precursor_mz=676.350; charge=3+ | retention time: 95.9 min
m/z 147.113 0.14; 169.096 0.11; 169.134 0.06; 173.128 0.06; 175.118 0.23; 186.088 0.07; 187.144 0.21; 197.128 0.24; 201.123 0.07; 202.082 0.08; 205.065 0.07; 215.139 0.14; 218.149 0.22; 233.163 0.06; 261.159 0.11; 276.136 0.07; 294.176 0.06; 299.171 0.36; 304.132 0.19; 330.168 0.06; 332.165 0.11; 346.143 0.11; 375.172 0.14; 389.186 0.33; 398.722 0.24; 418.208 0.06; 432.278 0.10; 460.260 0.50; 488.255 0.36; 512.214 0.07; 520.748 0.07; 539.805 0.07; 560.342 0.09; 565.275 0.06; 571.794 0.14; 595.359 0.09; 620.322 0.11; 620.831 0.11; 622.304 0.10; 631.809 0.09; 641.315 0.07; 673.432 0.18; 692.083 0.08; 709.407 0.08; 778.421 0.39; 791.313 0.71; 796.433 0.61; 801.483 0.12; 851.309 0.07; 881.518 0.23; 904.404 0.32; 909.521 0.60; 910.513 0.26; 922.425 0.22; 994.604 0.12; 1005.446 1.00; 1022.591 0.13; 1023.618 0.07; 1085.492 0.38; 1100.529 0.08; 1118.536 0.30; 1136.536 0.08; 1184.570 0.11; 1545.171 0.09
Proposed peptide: IRVPENSLITLDEENER 99%
Chemical formula: C85H143N25O32
Share of listed intensity explained: 51%
Backbone bonds with an ion: 9 of 16
Protein's organism: Bdellovibrio bacteriovorus
Neutral mass: 2026.028 Da
Assignments:
m/z 147.113 0.14 = unknown; 169.096 0.11 = unknown; 169.134 0.06 = int VP-CO; 173.128 0.06 = int SL-CO; 175.118 0.23 = y(1); 186.088 0.07 = unknown; 187.144 0.21 = int IT-CO; 197.128 0.24 = int VP; 201.123 0.07 = int SL; 202.082 0.08 = int NS; 205.065 0.07 = unknown; 215.139 0.14 = int IT; 218.149 0.22 = unknown; 233.163 0.06 = unknown; 261.159 0.11 = unknown; 276.136 0.07 = unknown; 294.176 0.06 = unknown; 299.171 0.36 = unknown; 304.132 0.19 = unknown; 330.168 0.06 = int TLD; 332.165 0.11 = unknown; 346.143 0.11 = unknown; 375.172 0.14 = unknown; 389.186 0.33 = unknown; 398.722 0.24 = b(7)++; 418.208 0.06 = y(3); 432.278 0.10 = unknown; 460.260 0.50 = unknown; 488.255 0.36 = unknown; 512.214 0.07 = unknown; 520.748 0.07 = unknown; 539.805 0.07 = unknown; 560.342 0.09 = unknown; 565.275 0.06 = unknown; 571.794 0.14 = unknown; 595.359 0.09 = b(5); 620.322 0.11 = unknown; 620.831 0.11 = unknown; 622.304 0.10 = unknown; 631.809 0.09 = unknown; 641.315 0.07 = unknown; 673.432 0.18 = unknown; 692.083 0.08 = unknown; 709.407 0.08 = b(6); 778.421 0.39 = b(7)-H2O; 791.313 0.71 = y(6); 796.433 0.61 = b(7); 801.483 0.12 = unknown; 851.309 0.07 = unknown; 881.518 0.23 = a(8); 904.404 0.32 = y(7); 909.521 0.60 = b(8); 910.513 0.26 = unknown; 922.425 0.22 = unknown; 994.604 0.12 = a(9); 1005.446 1.00 = y(8); 1022.591 0.13 = b(9); 1023.618 0.07 = unknown; 1085.492 0.38 = unknown; 1100.529 0.08 = y(9)-H2O; 1118.536 0.30 = y(9); 1136.536 0.08 = unknown; 1184.570 0.11 = unknown; 1545.171 0.09 = unknown

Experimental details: Sample details: organism: Bdellovibrio bacteriovorus; material: cells; extract: whole cell extract; method: Q Exactive, HCD, 120 min gradient. Proteins were proteolysed with trypsin. Fragmentation | HCD.